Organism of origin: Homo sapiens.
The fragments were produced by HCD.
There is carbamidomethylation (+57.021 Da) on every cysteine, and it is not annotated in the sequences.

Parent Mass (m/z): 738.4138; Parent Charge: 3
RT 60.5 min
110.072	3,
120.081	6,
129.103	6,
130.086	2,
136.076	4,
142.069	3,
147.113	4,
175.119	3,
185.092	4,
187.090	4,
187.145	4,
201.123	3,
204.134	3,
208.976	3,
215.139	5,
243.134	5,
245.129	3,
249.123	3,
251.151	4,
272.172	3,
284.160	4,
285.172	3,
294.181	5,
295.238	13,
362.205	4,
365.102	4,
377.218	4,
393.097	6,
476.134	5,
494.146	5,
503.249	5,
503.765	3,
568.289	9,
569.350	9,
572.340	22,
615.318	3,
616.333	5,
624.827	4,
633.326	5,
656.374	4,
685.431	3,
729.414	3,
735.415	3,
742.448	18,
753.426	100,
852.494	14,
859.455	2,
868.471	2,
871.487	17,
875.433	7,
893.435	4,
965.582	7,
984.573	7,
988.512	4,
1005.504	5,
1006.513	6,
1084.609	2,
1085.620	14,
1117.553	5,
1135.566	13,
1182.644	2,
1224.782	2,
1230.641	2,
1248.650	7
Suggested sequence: EFKDLPYLELLVPSPSLPR, 0.99
Modified residues: none; Monoisotopic mass: 2212.2144 Da; Mass error: +2.4 ppm; Bond coverage: 12 of 18; Protein: Doublecortin domain-containing protein 2B (DCDC2B, A2VCK2); Taxon: Homo sapiens; Precursor neutral mass: 2212.220 Da; Residues the ladder does not order: E1-L5, P6-Y7, S16-L17
Matched peaks: 175.119 -> y(1) | 272.172 -> y(2) | 569.350 -> y(5) | 285.172 -> y(5)++ | 656.374 -> y(6) | 753.426 -> y(7) | 377.218 -> y(7)++ | 852.494 -> y(8) | 965.582 -> y(9) | 633.326 -> b(5) | 893.435 -> b(7) | 1006.513 -> b(8) | 503.765 -> b(8)++ | 1135.566 -> b(9) | 568.289 -> b(9)++ | 1248.650 -> b(10) | 624.827 -> b(10)++ | 871.487 -> b(15)++ | 735.415 -> y(7)-H2O | 615.318 -> b(5)-H2O | 875.433 -> b(7)-H2O | 988.512 -> b(8)-H2O | 1117.553 -> b(9)-H2O | 1230.641 -> b(10)-H2O | 249.123 -> a(2) | 185.092 -> internal PS | 201.123 -> internal SL | 215.139 -> internal LE-CO | 243.134 -> internal LE | 284.160 -> internal VPS | 503.249 -> internal PYLE | 616.333 -> internal PYLEL | 729.414 -> internal PYLELL | 120.081 -> imm(F) | 136.076 -> imm(Y)